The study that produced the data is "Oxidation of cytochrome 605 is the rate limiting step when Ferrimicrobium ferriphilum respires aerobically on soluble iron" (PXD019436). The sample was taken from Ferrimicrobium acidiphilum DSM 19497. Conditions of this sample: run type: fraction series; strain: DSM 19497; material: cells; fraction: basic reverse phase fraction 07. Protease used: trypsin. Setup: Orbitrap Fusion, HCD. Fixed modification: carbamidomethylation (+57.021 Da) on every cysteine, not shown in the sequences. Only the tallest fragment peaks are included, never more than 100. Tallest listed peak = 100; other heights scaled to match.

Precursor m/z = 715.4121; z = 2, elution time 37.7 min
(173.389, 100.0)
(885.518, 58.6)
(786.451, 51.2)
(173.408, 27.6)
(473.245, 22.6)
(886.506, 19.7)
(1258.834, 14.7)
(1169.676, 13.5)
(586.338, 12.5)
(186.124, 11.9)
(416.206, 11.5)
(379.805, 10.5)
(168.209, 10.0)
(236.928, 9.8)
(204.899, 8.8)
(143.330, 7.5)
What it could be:
1. IFANVVSIIPSGGR, probability 90%
Mods: none | Precursor mass error: +0.5 ppm | Explained intensity: 41% | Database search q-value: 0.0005 | Specificity: one end was not made by the enzyme
Fragment annotation: 473.25 y5 | 586.34 y6 | 786.45 y8 | 885.52 y9 | 1169.68 y12